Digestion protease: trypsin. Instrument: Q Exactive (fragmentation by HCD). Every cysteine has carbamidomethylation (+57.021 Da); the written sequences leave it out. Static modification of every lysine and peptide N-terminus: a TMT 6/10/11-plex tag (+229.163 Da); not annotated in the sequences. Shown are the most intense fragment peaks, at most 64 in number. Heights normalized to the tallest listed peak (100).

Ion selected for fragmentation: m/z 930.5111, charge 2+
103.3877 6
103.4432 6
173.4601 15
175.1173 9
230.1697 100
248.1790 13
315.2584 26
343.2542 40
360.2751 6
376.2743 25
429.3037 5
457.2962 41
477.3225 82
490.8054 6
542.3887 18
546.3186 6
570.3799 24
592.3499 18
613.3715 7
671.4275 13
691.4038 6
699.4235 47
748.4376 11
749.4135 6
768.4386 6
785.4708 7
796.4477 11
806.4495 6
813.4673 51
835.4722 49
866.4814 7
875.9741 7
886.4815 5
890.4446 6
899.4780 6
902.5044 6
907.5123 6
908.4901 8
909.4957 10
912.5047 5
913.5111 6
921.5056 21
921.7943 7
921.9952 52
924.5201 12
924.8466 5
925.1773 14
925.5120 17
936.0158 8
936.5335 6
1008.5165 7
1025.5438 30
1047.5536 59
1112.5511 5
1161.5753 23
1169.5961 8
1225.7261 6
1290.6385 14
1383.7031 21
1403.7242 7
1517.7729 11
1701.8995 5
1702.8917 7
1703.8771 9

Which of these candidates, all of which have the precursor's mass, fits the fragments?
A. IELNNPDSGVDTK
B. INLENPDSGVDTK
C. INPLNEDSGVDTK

B
For the b and y ions, the match counts are 14 for A, 17 for B and 12 for C.

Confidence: very strong
Matched peaks:
230.1697,intact tag
477.3225,y2
1047.5536,y8
921.9952,parent-NH3^2
813.4673,b5
835.4722,y6
699.4235,b4
457.2962,b2
343.2542,b1
1025.5438,b7
315.2584,a1
376.2743,y1
570.3799,b3
921.5056,parent-H2O^2
1383.7031,b11
592.3499,y3
542.3887,a3
1290.6385,y10
671.4275,a4
748.4376,y5
1517.7729,y12
796.4477,b5-NH3
1169.5961,b9
1008.5165,b7-NH3
785.4708,a5
1403.7242,y11
429.3037,a2